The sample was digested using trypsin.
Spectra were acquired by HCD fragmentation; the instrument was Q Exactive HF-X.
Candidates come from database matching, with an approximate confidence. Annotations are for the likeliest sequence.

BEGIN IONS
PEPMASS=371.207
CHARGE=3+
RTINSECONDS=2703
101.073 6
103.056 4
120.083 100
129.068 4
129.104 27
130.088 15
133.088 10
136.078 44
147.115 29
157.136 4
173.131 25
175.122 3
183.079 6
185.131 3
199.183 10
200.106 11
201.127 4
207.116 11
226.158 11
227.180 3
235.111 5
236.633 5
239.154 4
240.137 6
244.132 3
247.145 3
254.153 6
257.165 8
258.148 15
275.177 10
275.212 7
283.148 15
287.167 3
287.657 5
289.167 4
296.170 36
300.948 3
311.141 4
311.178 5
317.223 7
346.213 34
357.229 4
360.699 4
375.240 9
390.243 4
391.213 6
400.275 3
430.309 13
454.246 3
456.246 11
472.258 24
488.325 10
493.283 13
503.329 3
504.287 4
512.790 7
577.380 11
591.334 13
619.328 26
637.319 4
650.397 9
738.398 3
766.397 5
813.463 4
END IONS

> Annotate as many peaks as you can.
ion	m/z
y1	147.115
y2	275.177
y3	346.213
y4	493.283
y4^2+	247.145
y7^2+	456.246
y8^2+	512.790
b2	201.127
b3	357.229
b4	472.258
b4^2+	236.633
b5	619.328
b6	766.397
y1-18	129.104
y1-17	130.088
y2-18	257.165
y2-17	258.148
b4-18	454.246
a2	173.131
a5	591.334
internal AQ	200.106
imm Q	101.073
imm F	120.083

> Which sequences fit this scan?
SLRDFFAQK (0.99)
Apparently also in the isolation window: LLAYFIDKK, 3+, precursor 370.90. Ions: b2 227.180, y2 275.212, y3 390.243, y4 503.329, y5 650.397, y6 813.463